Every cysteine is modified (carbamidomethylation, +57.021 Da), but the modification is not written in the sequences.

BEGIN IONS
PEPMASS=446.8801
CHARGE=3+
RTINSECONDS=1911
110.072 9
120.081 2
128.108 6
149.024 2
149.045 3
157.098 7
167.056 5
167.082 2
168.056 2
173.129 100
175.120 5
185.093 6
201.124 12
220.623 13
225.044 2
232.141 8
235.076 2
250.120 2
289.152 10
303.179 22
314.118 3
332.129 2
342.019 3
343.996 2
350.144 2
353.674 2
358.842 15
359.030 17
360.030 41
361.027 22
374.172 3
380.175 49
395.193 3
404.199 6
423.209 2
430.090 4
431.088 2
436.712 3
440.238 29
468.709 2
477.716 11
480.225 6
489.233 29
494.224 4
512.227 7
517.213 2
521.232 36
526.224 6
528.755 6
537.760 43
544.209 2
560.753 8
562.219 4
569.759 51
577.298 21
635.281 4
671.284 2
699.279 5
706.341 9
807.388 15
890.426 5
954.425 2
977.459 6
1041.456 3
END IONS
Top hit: SIPSM(+15.99)TEHHAGR [confident]
Calculated mass: 1337.6146 Da
Bond coverage: 10 of 11
Observed mass: 1337.618 Da
Order taken from the database: S1-I2
Annotation:
| m/z | ion |
|---|---|
| 110.072 | immonium H |
| 157.098 | int(PS-CO) |
| 167.082 | int(PS-H2O) |
| 173.129 | a2 |
| 175.120 | y1 |
| 185.093 | int(PS) |
| 201.124 | b2 |
| 220.623 | y4++ |
| 232.141 | y2 |
| 235.076 | int(SM(+15.99)) |
| 289.152 | y5++ |
| 303.179 | y3 |
| 314.118 | int(PSM(+15.99)-H2O) |
| 332.129 | int(PSM(+15.99)) |
| 353.674 | y6++ |
| 380.175 | y10+++ |
| 395.193 | y7-H2O++ |
| 404.199 | y7++ |
| 423.209 | y4-NH3 |
| 440.238 | y4 |
| 468.709 | y8-H2O++ |
| 477.716 | y8++ |
| 489.233 | y9-CH4SO++ |
| 512.227 | y9-H2O++ |
| 521.232 | y9++ |
| 537.760 | y10-CH4SO++ |
| 560.753 | y10-H2O++ |
| 562.219 | int(PSM(+15.99)TE) |
| 569.759 | y10++ |
| 577.298 | y5 |
| 699.279 | int(PSM(+15.99)TEH) |
| 706.341 | y6 |
| 807.388 | y7 |
| 890.426 | y8-CH4SO |
| 954.425 | y8 |
| 977.459 | y9-CH4SO |
| 1041.456 | y9 |

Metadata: The sample originates from Homo sapiens. Precursor fragmentation: HCD.